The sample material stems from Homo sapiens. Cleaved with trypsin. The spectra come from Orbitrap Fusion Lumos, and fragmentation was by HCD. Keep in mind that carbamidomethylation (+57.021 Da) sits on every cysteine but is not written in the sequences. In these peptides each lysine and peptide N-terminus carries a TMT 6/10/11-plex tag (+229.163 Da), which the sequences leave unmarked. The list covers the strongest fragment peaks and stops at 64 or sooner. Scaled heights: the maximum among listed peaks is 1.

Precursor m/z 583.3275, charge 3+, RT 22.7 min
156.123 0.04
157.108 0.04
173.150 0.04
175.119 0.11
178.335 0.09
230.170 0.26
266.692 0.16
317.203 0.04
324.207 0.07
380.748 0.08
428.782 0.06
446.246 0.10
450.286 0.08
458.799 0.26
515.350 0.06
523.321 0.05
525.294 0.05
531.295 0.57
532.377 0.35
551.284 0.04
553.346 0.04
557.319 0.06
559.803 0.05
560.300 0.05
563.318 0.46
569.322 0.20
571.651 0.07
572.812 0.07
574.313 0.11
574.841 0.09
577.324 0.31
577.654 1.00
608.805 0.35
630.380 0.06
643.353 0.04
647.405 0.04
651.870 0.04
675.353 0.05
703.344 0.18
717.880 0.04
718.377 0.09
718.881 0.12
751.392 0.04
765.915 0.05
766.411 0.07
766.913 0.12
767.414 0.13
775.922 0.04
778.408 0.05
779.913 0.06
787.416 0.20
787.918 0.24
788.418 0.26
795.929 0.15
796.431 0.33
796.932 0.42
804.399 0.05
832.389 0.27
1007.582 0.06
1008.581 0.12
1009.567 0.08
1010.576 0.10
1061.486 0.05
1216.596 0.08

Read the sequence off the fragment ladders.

Precursor: m/z 583.3275; charge: 3+; neutral mass: 1746.961 Da.

y ions, from the C-terminus, starting at water plus a proton (19.018):
y1 175.119: +156.101 = R
y2 532.377: +357.258 = K(+229.16)
y3 647.405: +115.028 = D
Going from the last y ion to the whole peptide (MH+): 1100.56 = a gap (residues unknown)

With a proton (1.007) as the starting point, the b ladder from the N-terminus reads:
b1 317.203: +316.196 = S with the terminal +229.16
b2 446.246: +129.043 = E
b4 703.344: +257.098 = possibly A + W, or C(+57.02) + P, or E + Q (order not shown)
b5 832.389: +129.045 = E
b 1216.596: +384.207 = a gap (residues unknown)
Whole peptide (MH+, less water) minus the last b ion: 513.36 = possibly K(+229.16) + R (order not shown)

Across the two ladders, b 832.389 to the complement of y 647.405: 269.18 = possibly L/I + R (order not shown)

So far the sequence reads SE[257.098]E[269.18]DKR, with masses in place of the unread parts.

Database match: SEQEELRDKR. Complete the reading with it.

Gap 257.098 -> QE (257.101)
Gap 269.18 -> LR (269.185)
The peptide's calculated mass is 1746.963 Da.

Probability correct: 99%
Annotation: 175.119 y1 +R, 532.377 y2 +K, 266.692 y2++, 647.405 y3 +D, 324.207 y3++, 458.799 y5++ +LR, 523.321 y6++ +E, 651.870 y8++ +QE, 317.203 b1 +S, 446.246 b2 +E, 703.344 b4 +QE, 832.389 b5 +E, 551.284 b7++ +LR, 1216.596 b8 +D, 608.805 b8++, 157.108 y1-H2O, 515.350 y2-NH3, 630.380 y3-NH3, 450.286 y5-NH3++, 643.353 y8-NH3++, 675.353 a4, 804.399 a5, 577.324 precursor-H2O+++, 577.654 precursor-NH3+++, 230.170 cleaved tag